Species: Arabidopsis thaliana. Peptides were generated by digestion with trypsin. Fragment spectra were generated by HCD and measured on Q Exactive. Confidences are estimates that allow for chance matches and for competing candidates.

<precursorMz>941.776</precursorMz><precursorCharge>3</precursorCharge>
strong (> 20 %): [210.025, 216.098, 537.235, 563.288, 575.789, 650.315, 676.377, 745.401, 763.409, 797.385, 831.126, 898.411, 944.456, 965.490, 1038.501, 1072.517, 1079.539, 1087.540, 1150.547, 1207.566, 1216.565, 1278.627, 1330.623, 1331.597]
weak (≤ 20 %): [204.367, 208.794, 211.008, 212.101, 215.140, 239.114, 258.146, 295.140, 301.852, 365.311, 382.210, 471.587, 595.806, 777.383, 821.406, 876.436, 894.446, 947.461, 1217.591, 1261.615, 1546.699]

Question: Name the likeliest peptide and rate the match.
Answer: HTGPGILSMANAGANTNGSQFFIC[Carbamidomethyl]TEK (99%)

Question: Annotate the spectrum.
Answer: int. GPG at 212.101, int. NT at 216.098, b2 at 239.114, y2-H2O at 258.146, b8²⁺ at 382.210, y4 at 537.235, b6 at 563.288, b12²⁺ at 575.789, y5 at 650.315, b7 at 676.377, b8-H2O at 745.401, b8 at 763.409, y6 at 797.385, b9-H2O at 876.436, b9 at 894.446, y7 at 944.456, b10-H2O at 947.461, b10 at 965.490, y8 at 1072.517, b11 at 1079.539, y10 at 1216.565, b14-NH3 at 1261.615, b14 at 1278.627, y11 at 1330.623

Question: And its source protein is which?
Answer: Peptidyl-prolyl cis-trans isomerase CYP19-1 (CYP19-1, Q38900), residues 100 to 126.